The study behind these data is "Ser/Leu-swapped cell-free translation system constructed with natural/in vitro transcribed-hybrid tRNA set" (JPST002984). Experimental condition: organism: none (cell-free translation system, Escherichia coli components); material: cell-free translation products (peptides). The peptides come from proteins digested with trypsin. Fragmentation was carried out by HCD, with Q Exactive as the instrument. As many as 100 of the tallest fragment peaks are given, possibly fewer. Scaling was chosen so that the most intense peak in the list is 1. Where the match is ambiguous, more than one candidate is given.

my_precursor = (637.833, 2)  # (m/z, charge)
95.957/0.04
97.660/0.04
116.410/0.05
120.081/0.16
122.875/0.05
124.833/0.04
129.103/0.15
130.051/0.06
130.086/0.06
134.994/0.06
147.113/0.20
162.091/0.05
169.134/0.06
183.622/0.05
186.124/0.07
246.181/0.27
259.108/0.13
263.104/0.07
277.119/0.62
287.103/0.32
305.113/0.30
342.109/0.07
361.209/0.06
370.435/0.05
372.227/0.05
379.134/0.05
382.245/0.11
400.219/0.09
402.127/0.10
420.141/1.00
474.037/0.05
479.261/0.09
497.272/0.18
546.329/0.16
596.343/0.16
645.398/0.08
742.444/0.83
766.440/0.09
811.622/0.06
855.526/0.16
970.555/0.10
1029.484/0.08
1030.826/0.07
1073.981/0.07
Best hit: (ac)-DFDLPVGKDVK
Confidence: favoured
Lower-ranked matches: nothing close
Precursor neutral mass: 1273.651 Da
Fragment assignments:
120.081 → immonium F
129.103 → y1-H2O
130.051 → a1
130.086 → y1-NH3
147.113 → y1
186.124 → GK internal
246.181 → y2
263.104 → FD internal
277.119 → a2
287.103 → b2-H2O
305.113 → b2
361.209 → y3
382.245 → PVGK internal
400.219 → VGKD internal
402.127 → b3-H2O
420.141 → b3
497.272 → PVGKD internal
546.329 → y5
596.343 → PVGKDV internal
645.398 → y6
742.444 → y7
855.526 → y8
970.555 → y9
1029.484 → b9